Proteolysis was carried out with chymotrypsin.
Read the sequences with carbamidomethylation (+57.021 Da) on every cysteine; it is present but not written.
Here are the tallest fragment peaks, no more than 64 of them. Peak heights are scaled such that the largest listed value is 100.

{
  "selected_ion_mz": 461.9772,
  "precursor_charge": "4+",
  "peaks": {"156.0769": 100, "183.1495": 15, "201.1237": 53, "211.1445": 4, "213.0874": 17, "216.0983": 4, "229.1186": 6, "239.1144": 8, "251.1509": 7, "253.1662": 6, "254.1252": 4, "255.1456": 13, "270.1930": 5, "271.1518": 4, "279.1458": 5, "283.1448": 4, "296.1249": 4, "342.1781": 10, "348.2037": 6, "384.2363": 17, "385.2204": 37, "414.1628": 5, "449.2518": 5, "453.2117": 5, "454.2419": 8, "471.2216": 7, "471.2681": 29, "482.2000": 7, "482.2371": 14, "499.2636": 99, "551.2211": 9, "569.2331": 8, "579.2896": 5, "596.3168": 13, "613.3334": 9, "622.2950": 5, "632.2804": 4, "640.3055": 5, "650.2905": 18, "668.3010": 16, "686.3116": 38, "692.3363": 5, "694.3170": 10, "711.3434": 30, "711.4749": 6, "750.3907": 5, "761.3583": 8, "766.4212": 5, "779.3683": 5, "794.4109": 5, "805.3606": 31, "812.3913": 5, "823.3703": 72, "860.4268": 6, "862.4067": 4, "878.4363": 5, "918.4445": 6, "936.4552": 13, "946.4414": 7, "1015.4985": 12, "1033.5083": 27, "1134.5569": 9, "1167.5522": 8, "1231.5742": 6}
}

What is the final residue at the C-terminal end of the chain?
The residue is histidine (H).

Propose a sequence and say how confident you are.
DLRNPDTPIHTNESVH
Probability correct: 99%
Other possibilities: -

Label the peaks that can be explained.
156.0769 = y1+ | 183.1495 = internal PI-CO | 201.1237 = a2+ | 211.1445 = internal PI | 213.0874 = internal PD | 216.0983 = internal TN | 229.1186 = b2+ | 239.1144 = internal HT | 251.1509 = internal IH | 255.1456 = y2+ | 270.1930 = internal LR | 271.1518 = internal RN | 342.1781 = y3+ | 348.2037 = internal PIH | 384.2363 = internal LRN | 385.2204 = b3+ | 449.2518 = internal TPIH | 453.2117 = y4-H2O+ | 471.2216 = y4+ | 471.2681 = a4+ | 482.2000 = internal HTNE | 482.2371 = b4-NH3+ | 499.2636 = b4+ | 579.2896 = b5-NH3+ | 596.3168 = b5+ | 668.3010 = y6-H2O+ | 686.3116 = y6+ | 692.3363 = internal PIHTNE | 694.3170 = b6-NH3+ | 711.3434 = b6+ | 805.3606 = y7-H2O+ | 812.3913 = b7+ | 823.3703 = y7+ | 918.4445 = y8-H2O+ | 936.4552 = y8+ | 1015.4985 = y9-H2O+ | 1033.5083 = y9+ | 1134.5569 = y10+ | 1231.5742 = y11-H2O+

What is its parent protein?
Eukaryotic translation initiation factor 3 subunit I (eif-3.I, Q965S8), residues 174 to 189.

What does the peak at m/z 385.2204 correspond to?
m/z 385.2204 is identified as b3+, representing the first 3 residues (DLR), charge 1+.